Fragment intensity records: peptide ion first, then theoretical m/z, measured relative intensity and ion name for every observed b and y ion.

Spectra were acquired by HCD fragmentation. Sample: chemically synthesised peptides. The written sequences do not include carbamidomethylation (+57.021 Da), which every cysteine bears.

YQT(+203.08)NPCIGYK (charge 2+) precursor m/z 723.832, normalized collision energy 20
292.13|1000 [b2]
737.37|580 [y6]
1155.54|390 [y8]
851.41|330 [y7]
367.20|150 [y3]
147.11|60 [y1]
596.26|50 [b3]

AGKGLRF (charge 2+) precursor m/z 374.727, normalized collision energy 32
492.29|1000 [y4]
677.41|150 [y6]
339.21|140 [y6++]
620.39|120 [y5]
310.70|80 [y5++]
435.27|70 [y3]
166.09|60 [y1]
129.07|50 [b2]
322.19|30 [y2]

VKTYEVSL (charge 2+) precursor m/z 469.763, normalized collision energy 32
219.13|1000 [y2]
132.10|800 [y1]
621.32|300 [b5]
720.39|150 [b6]
228.17|130 [b2]
492.28|80 [b4]
329.22|70 [b3]
807.42|60 [b7]
839.45|50 [y7]
311.17|30 [b5++]
318.20|20 [y3]
404.22|20 [b7++]

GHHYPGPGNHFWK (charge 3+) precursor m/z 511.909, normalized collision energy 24
195.09|1000 [b2]
670.32|940 [y11++]
520.26|710 [y9++]
601.79|680 [y10++]
443.22|580 [y7++]
1039.51|450 [y9]
147.11|420 [y1]
495.21|420 [b4]
325.15|310 [b6++]
332.15|280 [b3]
333.19|270 [y2]
649.28|270 [b6]
694.31|260 [b12++]
885.44|250 [y7]
527.73|230 [b10++]
601.27|230 [b11++]
480.26|180 [y3]
942.46|170 [y8]
788.38|120 [y6]
373.67|70 [b7++]
471.73|70 [y8++]
731.36|70 [y5]
617.32|60 [y4]
592.26|50 [b5]

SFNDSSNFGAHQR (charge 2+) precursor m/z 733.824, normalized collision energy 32
568.30|1000 [y5]
1003.47|810 [y9]
916.44|770 [y8]
1232.54|630 [y11]
715.36|610 [y6]
235.11|580 [b2]
1118.50|570 [y10]
829.41|540 [y7]
440.24|490 [y3]
303.18|430 [y2]
616.77|430 [y11++]
175.12|280 [y1]
511.27|210 [y4]
502.24|200 [y9++]
464.18|170 [b4]
349.15|120 [b3]
559.75|110 [y10++]
690.31|110 [y12++]
1164.47|100 [b11]
458.72|60 [y8++]
1292.53|40 [b12]

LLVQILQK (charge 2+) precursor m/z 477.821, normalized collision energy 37
227.18|1000 [b2]
388.26|716 [y3]
728.47|580 [y6]
275.17|455 [y2]
501.34|443 [y4]
454.30|330 [b4]
629.40|284 [y5]
147.11|239 [y1]
841.55|136 [y7]
326.24|45 [b3]
567.39|45 [b5]